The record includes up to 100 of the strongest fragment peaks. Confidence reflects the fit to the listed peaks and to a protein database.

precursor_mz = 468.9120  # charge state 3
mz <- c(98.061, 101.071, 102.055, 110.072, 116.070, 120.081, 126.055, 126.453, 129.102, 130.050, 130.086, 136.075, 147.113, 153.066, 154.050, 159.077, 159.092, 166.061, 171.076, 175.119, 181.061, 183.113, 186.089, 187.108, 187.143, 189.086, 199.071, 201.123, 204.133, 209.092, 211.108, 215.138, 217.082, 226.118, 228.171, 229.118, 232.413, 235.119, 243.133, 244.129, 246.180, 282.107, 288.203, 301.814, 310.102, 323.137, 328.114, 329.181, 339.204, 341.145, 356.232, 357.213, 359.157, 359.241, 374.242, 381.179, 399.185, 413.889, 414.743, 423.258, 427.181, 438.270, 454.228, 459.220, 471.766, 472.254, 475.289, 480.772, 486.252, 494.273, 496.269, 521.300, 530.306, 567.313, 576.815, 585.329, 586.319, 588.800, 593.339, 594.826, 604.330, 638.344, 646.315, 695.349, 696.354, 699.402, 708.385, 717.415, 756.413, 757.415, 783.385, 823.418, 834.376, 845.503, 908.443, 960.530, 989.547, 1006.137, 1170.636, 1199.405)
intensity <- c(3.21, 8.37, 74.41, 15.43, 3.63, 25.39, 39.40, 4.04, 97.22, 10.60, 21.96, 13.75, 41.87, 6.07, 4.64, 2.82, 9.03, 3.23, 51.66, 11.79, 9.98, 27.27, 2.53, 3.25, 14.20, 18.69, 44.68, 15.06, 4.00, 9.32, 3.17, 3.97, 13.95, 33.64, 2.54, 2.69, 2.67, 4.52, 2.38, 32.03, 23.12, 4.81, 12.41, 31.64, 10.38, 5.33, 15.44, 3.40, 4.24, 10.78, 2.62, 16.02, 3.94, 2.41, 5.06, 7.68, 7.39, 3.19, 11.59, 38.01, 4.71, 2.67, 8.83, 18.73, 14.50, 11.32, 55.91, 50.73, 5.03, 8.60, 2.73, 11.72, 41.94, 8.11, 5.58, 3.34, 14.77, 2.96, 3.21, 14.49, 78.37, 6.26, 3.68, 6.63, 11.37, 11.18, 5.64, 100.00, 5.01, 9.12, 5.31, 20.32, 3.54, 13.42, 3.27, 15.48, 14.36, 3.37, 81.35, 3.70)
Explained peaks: 101.07 immonium Q; 102.06 a1; 129.10 y1-H2O; 130.09 y1-NH3; 147.11 y1; 189.09 a2; 199.07 b2-H2O; 201.12 int. EV-CO; 211.11 int. EV-H2O; 215.14 int. LE-CO; 217.08 b2; 228.17 y2-H2O; 229.12 int. EV; 243.13 int. LE; 244.13 int. DK; 246.18 y2; 328.11 b3-H2O; 329.18 int. TQV; 341.15 int. ETQ-H2O; 356.23 y3-H2O; 357.21 y3-NH3; 359.16 int. ETQ; 374.24 y3; 414.74 y7-NH3++; 423.26 y7++; 427.18 b4-H2O; 471.77 y8-H2O++; 472.25 y8-NH3++; 475.29 y4; 480.77 y8++; 486.25 int. DKLE; 521.30 y9-H2O++; 530.31 y9++; 586.32 y5-H2O; 594.83 y10++; 604.33 y5; 638.34 y11++; 699.40 y6-H2O; 717.42 y6; 783.39 b7-H2O; 845.50 y7; 960.53 y8; 1170.64 y10-H2O
Best match: ESEVDKLETQVK
Match confidence: 99%
Modifications: none
Formula: C59H101N15O24
Precursor mass error: -0.2 ppm
Explained intensity: 65%
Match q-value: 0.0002
Protein match: Tropomyosin (SMACR_07536, A0A8S9A0W7)
Position in protein: 54-65
Species: Sordaria macrospora
Neutral mass: 1403.714 Da
Stretches of unproven order: none

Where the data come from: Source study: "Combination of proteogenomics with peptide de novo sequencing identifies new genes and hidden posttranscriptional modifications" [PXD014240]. The sample analysed here came from Sordaria macrospora. Recorded for this sample: strain: R19027 (wild type); genotype: wild type; genome: PRJNA391581; material: mycelium; time: 7 days; medium: BMM liquid medium; method: trypsin digestion, pH 8. Proteins were cut into peptides with trypsin.